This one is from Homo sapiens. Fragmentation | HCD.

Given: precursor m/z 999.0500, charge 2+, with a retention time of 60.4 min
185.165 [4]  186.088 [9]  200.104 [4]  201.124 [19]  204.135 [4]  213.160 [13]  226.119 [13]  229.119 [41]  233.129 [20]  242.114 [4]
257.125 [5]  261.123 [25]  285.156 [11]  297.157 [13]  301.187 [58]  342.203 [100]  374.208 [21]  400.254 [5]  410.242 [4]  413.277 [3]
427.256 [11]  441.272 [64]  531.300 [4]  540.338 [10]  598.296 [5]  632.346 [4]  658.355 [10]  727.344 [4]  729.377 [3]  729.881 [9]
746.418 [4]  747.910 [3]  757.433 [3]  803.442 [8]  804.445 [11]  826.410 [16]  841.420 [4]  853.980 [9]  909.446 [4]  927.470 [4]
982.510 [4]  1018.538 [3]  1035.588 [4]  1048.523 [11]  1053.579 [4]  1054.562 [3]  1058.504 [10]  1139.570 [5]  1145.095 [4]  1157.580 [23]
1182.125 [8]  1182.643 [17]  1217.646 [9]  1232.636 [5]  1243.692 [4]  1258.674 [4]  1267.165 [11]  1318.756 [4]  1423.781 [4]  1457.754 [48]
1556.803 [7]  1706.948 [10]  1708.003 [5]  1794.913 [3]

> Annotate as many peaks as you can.
204.135 y2 +GK; 301.187 y3 +P; 400.254 y4 +V; 531.300 y5 +M; 632.346 y6 +T; 1048.523 y10; 1232.636 y12 +AL; 1457.754 y14 +PQ; 729.377 y14(2+); 1556.803 y15 +V; 229.119 b2 +DI; 342.203 b3 +L; 441.272 b4 +V; 540.338 b5 +V; 201.124 a2; 413.277 a4; 185.165 LV-28 internal; 200.104 QA internal; 213.160 LV internal; 226.119 PQ internal; 297.157 PQA internal; 410.242 PQAL internal

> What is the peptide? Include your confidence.
DILVVPQALGMEVTMVPGK - near certain, 99%